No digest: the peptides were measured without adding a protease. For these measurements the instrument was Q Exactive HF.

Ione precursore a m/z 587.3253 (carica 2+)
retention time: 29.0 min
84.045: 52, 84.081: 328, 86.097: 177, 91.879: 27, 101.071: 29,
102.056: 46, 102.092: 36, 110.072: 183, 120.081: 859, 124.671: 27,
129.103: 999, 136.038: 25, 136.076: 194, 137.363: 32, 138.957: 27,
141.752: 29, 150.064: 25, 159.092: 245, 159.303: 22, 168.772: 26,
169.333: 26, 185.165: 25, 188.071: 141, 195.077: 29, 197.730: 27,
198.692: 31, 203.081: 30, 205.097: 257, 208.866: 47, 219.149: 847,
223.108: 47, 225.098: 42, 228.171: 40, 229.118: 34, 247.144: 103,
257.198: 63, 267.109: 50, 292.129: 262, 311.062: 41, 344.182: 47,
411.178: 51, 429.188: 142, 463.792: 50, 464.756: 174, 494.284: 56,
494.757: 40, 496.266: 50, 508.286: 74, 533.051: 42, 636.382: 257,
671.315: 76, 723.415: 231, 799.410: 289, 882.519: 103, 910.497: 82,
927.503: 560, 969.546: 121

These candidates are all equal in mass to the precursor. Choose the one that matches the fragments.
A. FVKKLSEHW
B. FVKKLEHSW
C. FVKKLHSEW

B, which is FVKKLEHSW. Series b and y, matched ions: 6 for A, 9 for B and 6 for C.

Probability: 99%
Peak identities: {"y1": 205.10, "y2": 292.13, "y3": 429.19, "y5": 671.32, "y6": 799.41, "y7": 927.50, "b2": 247.14, "b7": 882.52, "b8": 969.55, "y3-H2O": 411.18, "a2": 219.15, "internal HS": 225.10, "internal VK": 228.17, "internal KK": 257.20, "internal EH": 267.11, "internal KLEH": 508.29, "imm(E-H2O)": 84.05, "imm(K-NH3)": 84.08, "imm(L/I)": 86.10, "imm(E)": 102.06, "imm(H)": 110.07, "imm(F)": 120.08, "imm(W)": 159.09}